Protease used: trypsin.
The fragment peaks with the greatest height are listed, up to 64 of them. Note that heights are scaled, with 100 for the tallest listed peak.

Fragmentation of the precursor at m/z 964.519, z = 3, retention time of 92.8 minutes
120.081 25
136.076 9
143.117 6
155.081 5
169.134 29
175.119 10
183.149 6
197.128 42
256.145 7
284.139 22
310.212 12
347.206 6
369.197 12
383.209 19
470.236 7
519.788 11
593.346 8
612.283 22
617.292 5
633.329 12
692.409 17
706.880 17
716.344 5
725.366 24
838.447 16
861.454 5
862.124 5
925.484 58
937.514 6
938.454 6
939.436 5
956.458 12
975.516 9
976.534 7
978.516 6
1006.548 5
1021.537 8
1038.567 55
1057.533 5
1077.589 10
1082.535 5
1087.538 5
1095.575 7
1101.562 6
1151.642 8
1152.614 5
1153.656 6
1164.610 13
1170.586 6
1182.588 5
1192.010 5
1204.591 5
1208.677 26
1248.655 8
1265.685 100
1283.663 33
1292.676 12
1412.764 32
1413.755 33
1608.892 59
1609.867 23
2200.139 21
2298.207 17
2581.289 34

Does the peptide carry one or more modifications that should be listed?
Yes, this peptide carries carbamidomethylation on H26.

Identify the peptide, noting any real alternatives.
VPIPWVSGTSASTPVFGGILSLINEH[+57.0215]R
Confidence in the match: 90%

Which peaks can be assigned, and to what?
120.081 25 imm(F)
136.076 9 unassigned
143.117 6 unassigned
155.081 5 unassigned
169.134 29 a2
175.119 10 y1
183.149 6 unassigned
197.128 42 b2
256.145 7 internal-PW-28
284.139 22 internal-PW
310.212 12 b3
347.206 6 unassigned
369.197 12 y2
383.209 19 internal-PWV
470.236 7 internal-PWVS
519.788 11 y8^2+
593.346 8 b5
612.283 22 y4
617.292 5 unassigned
633.329 12 unassigned
692.409 17 b6
706.880 17 y12^2+
716.344 5 unassigned
725.366 24 y5
838.447 16 y6
861.454 5 y24^3+
862.124 5 unassigned
925.484 58 y7
937.514 6 b9
938.454 6 unassigned
939.436 5 unassigned
956.458 12 unassigned
975.516 9 unassigned
976.534 7 unassigned
978.516 6 unassigned
1006.548 5 b10-18
1021.537 8 y8-17
1038.567 55 y8
1057.533 5 unassigned
1077.589 10 b11-18
1082.535 5 unassigned
1087.538 5 unassigned
1095.575 7 b11
1101.562 6 unassigned
1151.642 8 y9
1152.614 5 unassigned
1153.656 6 unassigned
1164.610 13 b12-18
1170.586 6 unassigned
1182.588 5 unassigned
1192.010 5 unassigned
1204.591 5 unassigned
1208.677 26 y10
1248.655 8 y11-17
1265.685 100 y11
1283.663 33 b13
1292.676 12 unassigned
1412.764 32 y12
1413.755 33 y12 iso1
1608.892 59 y14
1609.867 23 unassigned
2200.139 21 y21
2298.207 17 unassigned
2581.289 34 unassigned